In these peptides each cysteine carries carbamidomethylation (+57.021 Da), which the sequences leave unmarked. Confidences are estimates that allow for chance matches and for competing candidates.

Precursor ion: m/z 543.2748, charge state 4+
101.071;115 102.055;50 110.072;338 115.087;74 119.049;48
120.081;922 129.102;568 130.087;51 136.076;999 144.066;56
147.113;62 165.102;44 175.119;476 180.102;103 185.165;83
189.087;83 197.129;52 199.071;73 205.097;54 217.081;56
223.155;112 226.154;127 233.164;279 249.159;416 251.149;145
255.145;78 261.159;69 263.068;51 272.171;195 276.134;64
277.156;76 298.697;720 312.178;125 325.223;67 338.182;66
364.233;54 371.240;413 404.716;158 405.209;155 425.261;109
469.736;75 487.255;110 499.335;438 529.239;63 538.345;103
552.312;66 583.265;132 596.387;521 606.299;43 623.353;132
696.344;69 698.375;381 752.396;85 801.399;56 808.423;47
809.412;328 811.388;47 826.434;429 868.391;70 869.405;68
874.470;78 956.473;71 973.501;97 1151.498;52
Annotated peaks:
- y_1 +R, 175.119
- y_2 +P, 272.171
- y_3 +V, 371.240
- y_4 +K, 499.335
- y_5 +P, 596.387
- y_5²⁺, 298.697
- y_7 +YD, 874.470
- b_2 +YL, 277.156
- y_2-NH3, 255.145
- a_2, 249.159
- VP internal, 197.129
- HL-CO internal, 223.155
- PK internal, 226.154
- HL internal, 251.149
- M[+15.9949]D internal, 263.068
- PKV internal, 325.223
- LHI internal, 364.233
- HIYD internal, 529.239
- immonium E, 102.055
- immonium H, 110.072
- immonium Y, 136.076
Putative peptide: YLM[+15.9949]DEGAHLHIYDPKVPR
Match probability: 90%
Formula: C98H148N26O28S
Precursor mass error: +1.1 ppm
Bonds covered: 7 of 17
Observed mass: 2169.070 Da

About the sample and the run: The biological source of the sample is Homo sapiens. Conditions of this sample: material: primary fibroblasts; treatment: interleukin 1-beta; extract: cytoplasmic fraction; method: Q Exactive, data-dependent, label-free. Digestion was done with trypsin. Fragmentation by HCD.